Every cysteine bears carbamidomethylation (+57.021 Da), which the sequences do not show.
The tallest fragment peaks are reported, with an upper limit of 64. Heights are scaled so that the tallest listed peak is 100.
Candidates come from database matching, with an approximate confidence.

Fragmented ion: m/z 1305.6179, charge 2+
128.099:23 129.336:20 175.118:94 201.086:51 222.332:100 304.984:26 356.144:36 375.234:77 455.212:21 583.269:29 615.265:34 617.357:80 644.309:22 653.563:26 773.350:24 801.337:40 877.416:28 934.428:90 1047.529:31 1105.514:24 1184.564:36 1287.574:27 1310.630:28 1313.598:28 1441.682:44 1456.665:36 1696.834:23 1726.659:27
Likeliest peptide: EALSPEEVQSVQEHLGYHSDSLR, 90%
PTMs: none
Formula: C111H172N32O41
Precursor mass error: -5.6 ppm
Backbone bonds with an ion: 10 of 22
Species: Mus musculus
Ions assigned: 175.118 is y1; 201.086 is b2; 356.144 is internal PEE; 375.234 is y3; 455.212 is internal PEEV; 583.269 is internal PEEVQ; 773.350 is b14-H2O++; 877.416 is y7; 934.428 is y8; 1047.529 is y9; 1105.514 is y19++; 1184.564 is y10; 1313.598 is y11; 1441.682 is y12

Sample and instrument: The specimen is from Mus musculus. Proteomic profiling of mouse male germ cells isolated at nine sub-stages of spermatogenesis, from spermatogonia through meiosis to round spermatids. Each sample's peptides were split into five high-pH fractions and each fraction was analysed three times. Cleavage enzyme: trypsin. MS instrument: Q Exactive HF | fragmentation: HCD.